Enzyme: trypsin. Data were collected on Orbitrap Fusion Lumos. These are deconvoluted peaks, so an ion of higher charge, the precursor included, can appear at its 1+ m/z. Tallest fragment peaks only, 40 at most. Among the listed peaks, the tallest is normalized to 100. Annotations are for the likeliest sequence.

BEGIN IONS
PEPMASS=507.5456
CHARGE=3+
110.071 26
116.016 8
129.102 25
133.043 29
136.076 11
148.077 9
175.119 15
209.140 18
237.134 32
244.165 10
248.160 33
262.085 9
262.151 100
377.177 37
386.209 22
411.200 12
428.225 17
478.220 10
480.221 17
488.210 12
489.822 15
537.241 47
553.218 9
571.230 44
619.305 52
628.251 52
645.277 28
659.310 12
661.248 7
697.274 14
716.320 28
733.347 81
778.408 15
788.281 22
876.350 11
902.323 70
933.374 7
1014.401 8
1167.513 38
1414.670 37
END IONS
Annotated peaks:
110.071: H immonium
133.043: C(cam) immonium
175.119: y1
209.140: a2
237.134: b2
262.151: y2
377.177: y3
411.200: b4
488.210: y4-H2O
553.218: b5-H2O
571.230: b5
619.305: y5
628.251: b6
716.320: y6-NH3
733.347: y6
788.281: b7
876.350: y7-NH3
902.323: b8
933.374: y8-NH3
What it could be:
- HVSSC(+57.02)GC(+57.02)NIEDSR	firm
Elemental formula: C57H93N21O24S2; Backbone bonds with an ion: 9 of 12; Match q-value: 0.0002